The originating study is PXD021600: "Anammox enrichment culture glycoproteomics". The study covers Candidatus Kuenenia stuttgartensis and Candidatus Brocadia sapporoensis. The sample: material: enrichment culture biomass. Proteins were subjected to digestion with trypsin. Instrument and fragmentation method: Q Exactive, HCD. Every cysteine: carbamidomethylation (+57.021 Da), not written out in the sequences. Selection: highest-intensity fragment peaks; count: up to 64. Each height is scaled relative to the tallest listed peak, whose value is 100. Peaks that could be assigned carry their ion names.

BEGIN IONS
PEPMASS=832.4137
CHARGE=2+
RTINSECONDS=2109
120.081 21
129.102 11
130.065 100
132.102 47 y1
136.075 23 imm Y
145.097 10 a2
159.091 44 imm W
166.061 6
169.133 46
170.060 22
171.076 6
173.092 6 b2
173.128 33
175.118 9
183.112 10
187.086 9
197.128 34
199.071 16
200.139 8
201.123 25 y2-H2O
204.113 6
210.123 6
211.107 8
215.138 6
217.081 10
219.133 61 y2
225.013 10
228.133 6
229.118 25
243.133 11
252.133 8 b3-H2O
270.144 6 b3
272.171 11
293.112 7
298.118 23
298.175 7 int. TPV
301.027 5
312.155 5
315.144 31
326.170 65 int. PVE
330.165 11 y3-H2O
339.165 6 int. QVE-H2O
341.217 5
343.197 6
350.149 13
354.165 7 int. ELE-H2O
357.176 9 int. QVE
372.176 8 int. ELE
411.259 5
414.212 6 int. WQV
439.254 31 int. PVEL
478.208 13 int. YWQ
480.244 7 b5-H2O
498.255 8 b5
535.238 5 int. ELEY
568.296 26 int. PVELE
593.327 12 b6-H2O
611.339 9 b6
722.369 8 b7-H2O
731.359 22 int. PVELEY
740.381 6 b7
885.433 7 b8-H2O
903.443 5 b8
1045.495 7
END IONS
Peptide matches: {"ATPVELEYWQVESI": 0.99}
Modified residues: none
Formula: C77H114N16O25
Mass error: -0.8 ppm
Intensity explained: 48%
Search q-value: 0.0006
Source protein: Transcription termination/antitermination protein NusG (nusG, Q1Q133)
Residues: 169-182
Organism: Kuenenia stuttgartiensis
Measured neutral mass: 1662.813 Da